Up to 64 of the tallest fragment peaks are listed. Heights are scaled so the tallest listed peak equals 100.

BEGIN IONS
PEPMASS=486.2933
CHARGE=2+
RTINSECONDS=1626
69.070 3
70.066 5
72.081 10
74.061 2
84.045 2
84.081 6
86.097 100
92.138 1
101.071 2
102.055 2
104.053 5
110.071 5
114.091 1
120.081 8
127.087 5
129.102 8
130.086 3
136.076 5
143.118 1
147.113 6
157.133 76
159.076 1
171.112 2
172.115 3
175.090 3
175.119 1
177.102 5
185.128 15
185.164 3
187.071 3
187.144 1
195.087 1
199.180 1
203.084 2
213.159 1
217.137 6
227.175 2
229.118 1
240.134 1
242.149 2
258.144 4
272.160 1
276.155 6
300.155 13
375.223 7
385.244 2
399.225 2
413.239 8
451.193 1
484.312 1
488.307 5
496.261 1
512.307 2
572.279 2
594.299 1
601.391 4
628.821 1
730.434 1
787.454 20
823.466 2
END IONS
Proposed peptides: {"AIGEILVEK": "very strong, 99%"}
Elemental formula: C44H78N10O14
Calculated monoisotopic mass: 970.5699 Da
Precursor mass error: +2.2 ppm
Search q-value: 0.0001
Species: Roseburia intestinalis
Order not fixed by the main ion series: A1-I2
Annotated peaks:
imm V	72.081
imm E-H2O	84.045
imm K-NH3	84.081
imm L/I	86.097
imm E	102.055
y1-H2O	129.102
y1-NH3	130.086
int(IG-CO)	143.118
y1	147.113
a2	157.133
int(GE-CO)	159.076
int(IG)	171.112
b2	185.128
int(LV-CO)	185.164
int(GE)	187.071
int(IL-CO)	199.180
int(LV)	213.159
int(IL)	227.175
int(VE)	229.118
b3	242.149
y2-H2O	258.144
y2	276.155
int(IGE)	300.155
y3	375.223
int(IGEI)	413.239
y4	488.307
y5	601.391
y6	730.434
y7	787.454

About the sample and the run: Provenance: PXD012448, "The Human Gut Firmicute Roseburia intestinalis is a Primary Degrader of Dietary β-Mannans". Organism: Roseburia intestinalis L1-82. The study asks how the gut Firmicute Roseburia intestinalis degrades dietary β-mannans. Cultures grown on YCFA with glucose or acetylated galactoglucomannan (AcGGM) as sole carbon source were compared by label-free proteomics of gel-fractionated proteins. Sample details: strain: L1-82; genome: PRJNA30005; medium: YCFA with 0.5% glucose; time: mid-exponential phase. Digestion of the proteins employed trypsin. Instrument and fragmentation method: Q Exactive, HCD.